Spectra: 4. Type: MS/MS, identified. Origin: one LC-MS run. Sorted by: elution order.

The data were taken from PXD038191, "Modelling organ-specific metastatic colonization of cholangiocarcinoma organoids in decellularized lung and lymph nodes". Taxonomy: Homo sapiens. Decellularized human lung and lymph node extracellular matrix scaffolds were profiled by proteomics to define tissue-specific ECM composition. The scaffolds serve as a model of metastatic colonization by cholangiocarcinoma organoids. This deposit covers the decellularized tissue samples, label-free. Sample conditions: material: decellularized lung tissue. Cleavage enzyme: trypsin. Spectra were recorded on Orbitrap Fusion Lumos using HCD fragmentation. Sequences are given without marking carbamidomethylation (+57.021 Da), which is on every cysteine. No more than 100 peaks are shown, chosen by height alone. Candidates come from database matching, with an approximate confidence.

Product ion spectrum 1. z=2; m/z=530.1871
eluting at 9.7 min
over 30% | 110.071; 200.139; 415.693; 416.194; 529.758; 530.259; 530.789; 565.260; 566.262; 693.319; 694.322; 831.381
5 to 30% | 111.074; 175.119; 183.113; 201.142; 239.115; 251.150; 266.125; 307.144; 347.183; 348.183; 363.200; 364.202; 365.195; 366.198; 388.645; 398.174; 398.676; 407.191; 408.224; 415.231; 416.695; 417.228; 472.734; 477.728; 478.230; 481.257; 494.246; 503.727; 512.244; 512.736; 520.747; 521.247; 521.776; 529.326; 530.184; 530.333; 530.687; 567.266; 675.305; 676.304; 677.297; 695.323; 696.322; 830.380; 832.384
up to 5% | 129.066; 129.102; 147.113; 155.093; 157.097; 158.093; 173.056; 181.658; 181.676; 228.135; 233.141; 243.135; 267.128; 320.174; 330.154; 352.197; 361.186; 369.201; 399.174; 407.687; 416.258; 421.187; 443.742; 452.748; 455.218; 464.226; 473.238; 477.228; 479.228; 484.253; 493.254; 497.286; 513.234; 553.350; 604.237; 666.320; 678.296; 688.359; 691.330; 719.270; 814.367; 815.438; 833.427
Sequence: (-17.03)-QGDGDCHCK
Posterior probability: 0.90
Runners-up: -
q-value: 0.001
Ions assigned: 110.071 Imm-H, 530.687 p 2+ isotope, 530.184 p 2+, 388.645 y6 2+, 307.144 y2, 111.074 Imm-H isotope, 147.113 y1, 129.102 y1-H2O, 604.237 y4, 719.270 y5

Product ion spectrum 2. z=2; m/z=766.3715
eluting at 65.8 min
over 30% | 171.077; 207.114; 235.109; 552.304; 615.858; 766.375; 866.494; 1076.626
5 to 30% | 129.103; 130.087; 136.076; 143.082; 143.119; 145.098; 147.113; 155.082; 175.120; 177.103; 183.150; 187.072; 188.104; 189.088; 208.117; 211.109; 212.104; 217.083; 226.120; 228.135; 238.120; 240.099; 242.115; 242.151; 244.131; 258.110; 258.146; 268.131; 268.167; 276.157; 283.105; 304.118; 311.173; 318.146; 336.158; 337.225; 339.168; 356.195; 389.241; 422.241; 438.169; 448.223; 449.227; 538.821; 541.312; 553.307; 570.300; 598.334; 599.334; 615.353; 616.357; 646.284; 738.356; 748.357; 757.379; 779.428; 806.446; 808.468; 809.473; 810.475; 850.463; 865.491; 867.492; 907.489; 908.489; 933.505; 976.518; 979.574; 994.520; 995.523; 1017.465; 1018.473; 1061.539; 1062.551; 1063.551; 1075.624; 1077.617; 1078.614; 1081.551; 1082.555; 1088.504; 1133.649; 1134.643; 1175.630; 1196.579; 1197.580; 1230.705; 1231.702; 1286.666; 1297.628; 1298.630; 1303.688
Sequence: SFTDSSGANIYLEK
Posterior probability: 0.99
Runners-up: -
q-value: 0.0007
Ions assigned: 207.114 a2, 235.109 b2, 552.304 y4, 1081.551 y10, 994.520 y9, 907.489 y8, 1196.579 y11, 1297.628 y12, 136.076 Imm-Y, 389.241 y3, 356.195 internal-GANI, 147.113 y1, 129.103 y1-H2O, 1082.555 y10 isotope, 1298.630 y12 isotope, 276.157 y2, 995.523 y9 isotope, 258.146 y2-H2O, 976.518 y9-H2O, 908.489 y8 isotope, 779.428 y6, 1197.580 y11 isotope, 553.307 y4 isotope, 208.117 a2 isotope, 318.146 b3-H2O, 336.158 b3, 130.087 y1-NH3, 850.463 y7

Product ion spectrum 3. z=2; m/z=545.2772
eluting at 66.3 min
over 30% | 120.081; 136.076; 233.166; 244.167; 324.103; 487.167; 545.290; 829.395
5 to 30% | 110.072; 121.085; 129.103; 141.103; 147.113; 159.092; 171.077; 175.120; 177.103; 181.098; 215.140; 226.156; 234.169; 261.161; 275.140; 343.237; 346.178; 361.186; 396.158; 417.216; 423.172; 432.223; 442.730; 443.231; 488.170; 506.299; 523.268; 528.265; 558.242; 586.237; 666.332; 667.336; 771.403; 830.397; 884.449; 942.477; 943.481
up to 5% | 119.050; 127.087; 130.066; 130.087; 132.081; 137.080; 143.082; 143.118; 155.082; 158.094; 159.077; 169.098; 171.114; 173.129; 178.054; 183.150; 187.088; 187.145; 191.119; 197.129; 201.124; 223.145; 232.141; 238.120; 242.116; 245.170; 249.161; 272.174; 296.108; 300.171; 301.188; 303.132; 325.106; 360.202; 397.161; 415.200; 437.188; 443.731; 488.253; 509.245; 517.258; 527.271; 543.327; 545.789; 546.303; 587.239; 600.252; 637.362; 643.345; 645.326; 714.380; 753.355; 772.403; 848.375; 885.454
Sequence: FLYCYVPK
Posterior probability: 0.99
Runners-up: -
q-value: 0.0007
Ions assigned: 120.081 Imm-F, 233.166 a2, 244.167 y2, 829.395 y6, 136.076 Imm-Y, 487.167 internal-YCY, 324.103 internal-YC, 830.397 y6 isotope, 666.332 y5, 261.161 b2, 586.237 internal-YCYV, 226.156 y2-H2O, 423.172 internal-CYV, 147.113 y1, 488.170 internal-YCY isotope, 506.299 y4, 942.477 y7, 129.103 y1-H2O, 234.169 a2 isotope, 343.237 y3, 121.085 Imm-F isotope, 943.481 y7 isotope, 667.336 y5 isotope, 245.170 y2 isotope, 437.188 internal-LYC, 296.108 internal-YC-CO, 415.200 y6 2+, 325.106 internal-YC isotope, 130.087 y1-NH3, 137.080 Imm-Y isotope, 587.239 internal-YCYV isotope, 600.252 internal-LYCY, 197.129 internal-VP

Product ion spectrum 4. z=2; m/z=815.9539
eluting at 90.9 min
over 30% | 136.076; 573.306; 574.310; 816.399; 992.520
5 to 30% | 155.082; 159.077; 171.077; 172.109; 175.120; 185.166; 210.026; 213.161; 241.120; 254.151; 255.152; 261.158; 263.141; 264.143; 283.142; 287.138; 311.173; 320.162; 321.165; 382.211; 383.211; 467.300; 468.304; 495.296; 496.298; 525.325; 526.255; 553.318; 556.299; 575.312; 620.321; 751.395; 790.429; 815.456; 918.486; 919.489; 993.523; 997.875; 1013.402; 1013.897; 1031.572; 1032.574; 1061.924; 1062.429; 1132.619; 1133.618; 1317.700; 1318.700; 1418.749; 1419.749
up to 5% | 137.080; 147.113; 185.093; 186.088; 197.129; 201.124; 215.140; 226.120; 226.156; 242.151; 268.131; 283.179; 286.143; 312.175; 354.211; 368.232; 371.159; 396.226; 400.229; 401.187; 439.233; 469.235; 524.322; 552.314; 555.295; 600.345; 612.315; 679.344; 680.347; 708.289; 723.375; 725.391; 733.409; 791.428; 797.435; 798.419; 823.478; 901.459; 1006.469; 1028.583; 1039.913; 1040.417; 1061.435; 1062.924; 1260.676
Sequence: VITGQTLQGLSNLMR
Posterior probability: 0.99
Runners-up: -
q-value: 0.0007
Ions assigned: 790.429 y7, 918.486 y8, 1132.619 y10, 1418.749 y13, 1031.572 y9, 185.166 a2, 1317.700 y12, 175.120 y1, 1419.749 y13 isotope, 620.321 y5, 1133.618 y10 isotope, 287.138 internal-TGQ, 919.489 y8 isotope, 213.161 b2, 1318.700 y12 isotope, 1032.574 y9 isotope, 791.428 y7 isotope, 901.459 y8-NH3, 823.478 b8-H2O, 733.409 y6, 1260.676 y11